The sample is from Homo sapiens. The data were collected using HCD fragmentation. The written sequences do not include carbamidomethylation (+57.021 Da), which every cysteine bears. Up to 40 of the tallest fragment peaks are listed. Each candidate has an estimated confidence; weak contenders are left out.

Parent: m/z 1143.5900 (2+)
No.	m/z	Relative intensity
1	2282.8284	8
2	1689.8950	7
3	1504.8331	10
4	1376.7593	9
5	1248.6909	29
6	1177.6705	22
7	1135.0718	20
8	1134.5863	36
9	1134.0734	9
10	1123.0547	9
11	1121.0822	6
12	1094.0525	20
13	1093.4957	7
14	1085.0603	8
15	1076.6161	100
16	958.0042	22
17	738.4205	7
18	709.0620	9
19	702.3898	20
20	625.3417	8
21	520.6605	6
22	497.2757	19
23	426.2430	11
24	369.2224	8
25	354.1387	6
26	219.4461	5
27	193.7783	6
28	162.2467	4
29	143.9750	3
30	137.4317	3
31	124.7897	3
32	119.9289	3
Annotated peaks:
ion	m/z
y11	1076.6161
y13	1248.6909
y20(2+)	958.0042
y12	1177.6705
p-NH3(2+)	1135.0718
y24(2+)	1094.0525
y5	497.2757
y4	426.2430
y14	1376.7593
y3	369.2224
y6	625.3417
y24-H2O(2+)	1085.0603
y17	1689.8950
y7	738.4205
b5-H2O	354.1387
Plausible peptides:
1. (+42.01)-GAGSGPGAGQQQATPGALLQAGPPR [good, 90%]
Modified residues: acetylation on the N-terminus; Mass error: +6.2 ppm; Matched intensity: 67%; Source protein: U5 small nuclear ribonucleoprotein 40 kDa protein (SNRNP40, Q96DI7); Residues: 27-51; Organism: Homo sapiens